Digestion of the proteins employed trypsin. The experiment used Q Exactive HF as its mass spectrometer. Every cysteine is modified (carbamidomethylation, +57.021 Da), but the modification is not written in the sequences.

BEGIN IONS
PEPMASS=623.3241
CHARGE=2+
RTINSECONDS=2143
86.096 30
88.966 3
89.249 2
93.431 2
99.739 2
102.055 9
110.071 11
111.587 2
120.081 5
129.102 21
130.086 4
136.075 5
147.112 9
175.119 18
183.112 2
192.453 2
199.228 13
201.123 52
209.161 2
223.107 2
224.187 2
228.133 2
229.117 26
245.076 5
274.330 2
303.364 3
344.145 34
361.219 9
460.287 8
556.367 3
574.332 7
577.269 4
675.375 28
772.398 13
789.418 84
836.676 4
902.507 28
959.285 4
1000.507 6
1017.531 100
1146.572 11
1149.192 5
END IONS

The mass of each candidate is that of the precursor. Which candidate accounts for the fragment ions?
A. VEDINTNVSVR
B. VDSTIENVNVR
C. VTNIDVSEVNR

Option: A; peptide: VEDINTNVSVR.

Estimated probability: 99%
Assigned peaks:
86.096 → immonium L/I
102.055 → immonium E
175.119 → y1
201.123 → a2
228.133 → int(IN)
229.117 → b2
245.076 → int(ED)
344.145 → b3
361.219 → y3
460.287 → y4
574.332 → y5
675.375 → y6
772.398 → y7-NH3
789.418 → y7
902.507 → y8
1000.507 → y9-NH3
1017.531 → y9
1146.572 → y10